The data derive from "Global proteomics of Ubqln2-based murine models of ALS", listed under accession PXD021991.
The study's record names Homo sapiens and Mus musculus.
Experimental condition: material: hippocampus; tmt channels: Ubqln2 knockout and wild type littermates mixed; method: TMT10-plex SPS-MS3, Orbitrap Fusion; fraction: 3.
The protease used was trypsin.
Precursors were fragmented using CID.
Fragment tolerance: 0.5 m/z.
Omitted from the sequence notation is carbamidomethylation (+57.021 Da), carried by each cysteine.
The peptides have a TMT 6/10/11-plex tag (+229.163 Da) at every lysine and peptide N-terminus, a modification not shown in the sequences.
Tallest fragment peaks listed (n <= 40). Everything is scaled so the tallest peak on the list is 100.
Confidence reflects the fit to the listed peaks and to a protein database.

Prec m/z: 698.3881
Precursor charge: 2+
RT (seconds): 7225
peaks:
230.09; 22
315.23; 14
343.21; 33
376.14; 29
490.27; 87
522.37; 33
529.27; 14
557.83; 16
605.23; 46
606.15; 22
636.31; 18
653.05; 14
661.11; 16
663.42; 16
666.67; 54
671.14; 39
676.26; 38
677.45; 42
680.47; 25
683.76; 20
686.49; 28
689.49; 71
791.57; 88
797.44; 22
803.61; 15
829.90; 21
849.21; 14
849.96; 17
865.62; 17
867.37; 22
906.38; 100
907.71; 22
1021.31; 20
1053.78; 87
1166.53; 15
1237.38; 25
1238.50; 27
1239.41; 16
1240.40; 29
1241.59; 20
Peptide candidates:
1. LWFDDNK	0.98
Modifications: only the fixed ones | Chemical formula: C60[13C]8H100N12[15N]2O17 | Monoisotopic mass: 1394.7600 Da | Error: +1.2 ppm | Explained intensity: 51% | Bond coverage: 6 of 6 | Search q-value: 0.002 | From protein: Tetraspanin-9 (Tspan9, Q8BJU2) | Residues: 196-202 | Order not shown by the fragments: none
Peak annotations:
- b5, 906.38
- b4, 791.57
- y6, 1053.78
- y2, 490.27
- parent-H2O 2+, 689.49
- y3, 605.23
- b3, 676.26
- b1, 343.21
- y1, 376.14
- y3 M+1, 606.15
- y5, 867.37
- a1, 315.23
- b2, 529.27